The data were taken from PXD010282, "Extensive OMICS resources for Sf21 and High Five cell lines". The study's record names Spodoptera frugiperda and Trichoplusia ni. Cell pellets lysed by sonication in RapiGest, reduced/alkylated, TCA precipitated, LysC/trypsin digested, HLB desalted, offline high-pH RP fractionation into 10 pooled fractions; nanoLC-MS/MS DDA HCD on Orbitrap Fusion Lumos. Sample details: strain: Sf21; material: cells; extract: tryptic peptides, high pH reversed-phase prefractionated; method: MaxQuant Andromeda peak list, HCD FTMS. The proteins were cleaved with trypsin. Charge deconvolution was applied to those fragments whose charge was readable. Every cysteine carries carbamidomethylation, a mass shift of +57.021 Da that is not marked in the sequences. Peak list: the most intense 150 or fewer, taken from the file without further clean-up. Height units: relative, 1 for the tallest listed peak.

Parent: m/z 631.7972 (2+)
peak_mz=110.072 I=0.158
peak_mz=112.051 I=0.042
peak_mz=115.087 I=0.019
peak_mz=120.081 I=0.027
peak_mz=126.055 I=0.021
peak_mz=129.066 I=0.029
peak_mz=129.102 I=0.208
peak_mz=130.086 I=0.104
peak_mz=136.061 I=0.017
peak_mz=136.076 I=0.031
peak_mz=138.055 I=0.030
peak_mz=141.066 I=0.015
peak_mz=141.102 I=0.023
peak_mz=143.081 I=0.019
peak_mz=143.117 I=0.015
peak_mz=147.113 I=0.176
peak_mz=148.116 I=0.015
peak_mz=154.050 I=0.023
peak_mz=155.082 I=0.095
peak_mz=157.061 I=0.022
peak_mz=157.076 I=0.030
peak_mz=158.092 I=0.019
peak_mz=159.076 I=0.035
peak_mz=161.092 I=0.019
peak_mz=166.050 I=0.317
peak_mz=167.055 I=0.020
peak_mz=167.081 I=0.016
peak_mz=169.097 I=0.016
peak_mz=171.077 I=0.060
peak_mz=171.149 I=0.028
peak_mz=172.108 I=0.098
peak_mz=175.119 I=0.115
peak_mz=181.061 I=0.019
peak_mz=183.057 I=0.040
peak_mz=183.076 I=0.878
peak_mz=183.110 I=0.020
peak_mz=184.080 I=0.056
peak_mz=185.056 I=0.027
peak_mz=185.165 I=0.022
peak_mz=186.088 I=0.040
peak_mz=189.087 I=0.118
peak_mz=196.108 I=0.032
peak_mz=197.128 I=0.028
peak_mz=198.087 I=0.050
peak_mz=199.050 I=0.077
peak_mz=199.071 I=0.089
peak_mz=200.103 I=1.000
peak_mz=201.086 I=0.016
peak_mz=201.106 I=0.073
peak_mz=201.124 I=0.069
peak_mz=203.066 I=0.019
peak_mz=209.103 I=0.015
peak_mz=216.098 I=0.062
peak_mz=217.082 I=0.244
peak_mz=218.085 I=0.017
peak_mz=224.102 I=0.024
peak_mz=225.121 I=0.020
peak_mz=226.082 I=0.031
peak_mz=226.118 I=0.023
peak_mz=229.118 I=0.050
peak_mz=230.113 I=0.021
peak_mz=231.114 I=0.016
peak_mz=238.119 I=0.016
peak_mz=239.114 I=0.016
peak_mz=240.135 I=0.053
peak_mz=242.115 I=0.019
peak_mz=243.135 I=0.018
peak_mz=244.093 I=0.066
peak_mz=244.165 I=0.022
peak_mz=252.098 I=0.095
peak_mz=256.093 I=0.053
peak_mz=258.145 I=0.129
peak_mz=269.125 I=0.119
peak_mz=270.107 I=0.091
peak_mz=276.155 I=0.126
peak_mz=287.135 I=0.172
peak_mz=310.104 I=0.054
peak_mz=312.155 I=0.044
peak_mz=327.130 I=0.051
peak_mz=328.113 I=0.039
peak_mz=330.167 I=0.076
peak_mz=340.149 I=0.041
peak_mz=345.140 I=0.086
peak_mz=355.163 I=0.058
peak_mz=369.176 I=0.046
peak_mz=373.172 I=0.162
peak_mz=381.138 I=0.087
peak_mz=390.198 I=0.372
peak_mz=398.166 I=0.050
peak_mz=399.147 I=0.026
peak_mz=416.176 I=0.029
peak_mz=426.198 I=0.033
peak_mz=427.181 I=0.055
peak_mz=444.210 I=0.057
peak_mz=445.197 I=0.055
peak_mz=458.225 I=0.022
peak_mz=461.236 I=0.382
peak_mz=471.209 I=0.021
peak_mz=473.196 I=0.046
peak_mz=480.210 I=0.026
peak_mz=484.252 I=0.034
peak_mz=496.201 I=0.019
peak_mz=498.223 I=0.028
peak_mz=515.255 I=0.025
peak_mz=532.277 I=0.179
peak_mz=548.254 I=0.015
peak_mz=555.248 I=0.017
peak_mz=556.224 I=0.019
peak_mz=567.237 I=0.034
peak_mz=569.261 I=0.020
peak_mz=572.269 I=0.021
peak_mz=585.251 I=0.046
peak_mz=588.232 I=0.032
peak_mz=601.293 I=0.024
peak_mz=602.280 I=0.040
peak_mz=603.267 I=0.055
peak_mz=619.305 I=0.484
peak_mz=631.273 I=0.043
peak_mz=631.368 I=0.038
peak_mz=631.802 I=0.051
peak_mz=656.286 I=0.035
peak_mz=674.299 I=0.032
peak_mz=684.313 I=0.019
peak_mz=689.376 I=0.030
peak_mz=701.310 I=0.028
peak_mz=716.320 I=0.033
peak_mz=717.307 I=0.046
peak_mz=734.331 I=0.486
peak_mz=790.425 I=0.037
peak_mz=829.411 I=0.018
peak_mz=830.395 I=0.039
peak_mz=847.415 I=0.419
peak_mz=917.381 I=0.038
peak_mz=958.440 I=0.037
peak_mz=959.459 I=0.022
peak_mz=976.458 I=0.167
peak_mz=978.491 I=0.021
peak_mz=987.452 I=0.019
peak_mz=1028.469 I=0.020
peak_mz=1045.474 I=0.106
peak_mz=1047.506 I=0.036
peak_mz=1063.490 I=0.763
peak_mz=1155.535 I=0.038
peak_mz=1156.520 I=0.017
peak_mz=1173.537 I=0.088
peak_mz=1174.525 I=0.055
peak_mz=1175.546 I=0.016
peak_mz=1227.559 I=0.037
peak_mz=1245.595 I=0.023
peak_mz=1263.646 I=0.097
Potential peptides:
* AQSELN(+0.98)SAANEK (confidence 0.99)
Modified residues: deamidation on N6
Elemental formula: C50H83N15O23
Precursor mass error: +1.0 ppm
Intensity explained: 72%
Neutral mass: 1261.580 Da
Ions assigned: 147.113 = y1; 276.155 = y2; 390.198 = y3; 461.236 = y4; 532.277 = y5; 619.305 = y6; 734.331 = y7; 847.415 = y8; 976.458 = y9; 1063.490 = y10; 200.103 = b2; 287.135 = b3; 416.176 = b4; 129.102 = y1-H2O; 130.086 = y1-NH3; 258.145 = y2-H2O; 373.172 = y3-NH3; 444.210 = y4-NH3; 601.293 = y6-H2O; 602.280 = y6-NH3; 716.320 = y7-H2O; 717.307 = y7-NH3; 829.411 = y8-H2O; 830.395 = y8-NH3; 958.440 = y9-H2O; 1045.474 = y10-H2O; 1173.537 = y11-H2O; 1174.525 = y11-NH3; 183.076 = b2-NH3; 269.125 = b3-H2O; 270.107 = b3-NH3; 398.166 = b4-H2O; 399.147 = b4-NH3; 172.108 = a2; 115.087 = int(AA-CO); 141.066 = int(SA-H2O); 143.081 = int(AA); 158.092 = int(AN-CO); 159.076 = int(SA); 185.056 = int(N(+0.98)S-H2O); 186.088 = int(AN); 189.087 = int(SE-CO); 198.087 = int(QS-H2O); 199.071 = int(SE-H2O); 201.124 = int(LN(+0.98)-CO); 203.066 = int(N(+0.98)S); 216.098 = int(QS); 217.082 = int(SE); 225.121 = int(EL-H2O); 226.082 = int(NE-H2O); 229.118 = int(LN(+0.98)); 230.113 = int(SAA); 243.135 = int(EL); 244.093 = int(NE); 312.155 = int(SEL-H2O); 327.130 = int(QSE-H2O); 330.167 = int(SEL); 345.140 = int(QSE); 458.225 = int(QSEL); 148.116 = y1 13C; 184.080 = b2-NH3 13C; 201.106 = b2 13C; 218.085 = int(SE) 13C